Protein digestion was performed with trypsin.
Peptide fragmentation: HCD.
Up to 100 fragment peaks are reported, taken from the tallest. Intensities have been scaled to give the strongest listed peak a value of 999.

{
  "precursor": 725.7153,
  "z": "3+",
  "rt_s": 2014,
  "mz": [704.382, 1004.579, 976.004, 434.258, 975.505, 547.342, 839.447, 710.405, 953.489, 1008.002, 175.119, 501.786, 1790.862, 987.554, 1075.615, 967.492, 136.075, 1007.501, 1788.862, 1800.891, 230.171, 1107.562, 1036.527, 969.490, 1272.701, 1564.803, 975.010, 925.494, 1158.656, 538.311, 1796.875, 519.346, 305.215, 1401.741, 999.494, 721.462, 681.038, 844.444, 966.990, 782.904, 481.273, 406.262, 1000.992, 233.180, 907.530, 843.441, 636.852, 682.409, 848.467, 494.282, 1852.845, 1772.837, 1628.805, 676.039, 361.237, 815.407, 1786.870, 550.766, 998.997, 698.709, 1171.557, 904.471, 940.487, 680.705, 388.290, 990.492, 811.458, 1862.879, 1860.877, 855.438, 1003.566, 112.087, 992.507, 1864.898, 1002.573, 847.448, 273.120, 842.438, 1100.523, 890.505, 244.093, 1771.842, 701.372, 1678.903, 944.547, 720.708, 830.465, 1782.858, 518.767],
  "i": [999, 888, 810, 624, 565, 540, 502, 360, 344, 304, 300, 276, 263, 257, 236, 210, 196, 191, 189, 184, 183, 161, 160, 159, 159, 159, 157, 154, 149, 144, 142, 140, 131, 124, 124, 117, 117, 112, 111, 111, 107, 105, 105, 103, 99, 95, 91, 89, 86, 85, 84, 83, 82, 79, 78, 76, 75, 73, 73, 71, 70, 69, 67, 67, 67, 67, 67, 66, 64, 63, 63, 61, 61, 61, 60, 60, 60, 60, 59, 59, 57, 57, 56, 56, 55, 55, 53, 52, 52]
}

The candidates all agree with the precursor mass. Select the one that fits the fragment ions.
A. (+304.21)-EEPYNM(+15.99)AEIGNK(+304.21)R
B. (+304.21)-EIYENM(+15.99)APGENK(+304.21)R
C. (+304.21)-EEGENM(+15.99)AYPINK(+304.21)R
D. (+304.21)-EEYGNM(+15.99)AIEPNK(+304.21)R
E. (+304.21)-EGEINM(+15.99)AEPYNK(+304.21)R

B. The matched b and y ions number 4 for A, 15 for B, 4 for C, 4 for D and 5 for E.

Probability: 99%
What each peak is:
112.087,imm(R-NH3)
136.075,imm(Y)
175.119,y1
305.215,cleaved tag
361.237,y3++
406.262,a1
434.258,b1
494.282,y6-NH3++
519.346,a2
538.311,y7++
547.342,b2
682.409,a3
704.382,parent-CH4SO+++
710.405,b3
721.462,y3
830.465,int(PGENK(+304.21))
839.447,b4
890.505,y5-NH3
907.530,y5
925.494,a5
953.489,b5
987.554,y6-NH3
992.507,b12-NH3++
1004.579,y6
1036.527,b6-CH4SO
1075.615,y7
1100.523,b6
1107.562,b7-CH4SO
1158.656,y8-CH4SO
1171.557,b7
1272.701,y9-CH4SO
1401.741,y10-CH4SO
1564.803,y11-CH4SO
1628.805,y11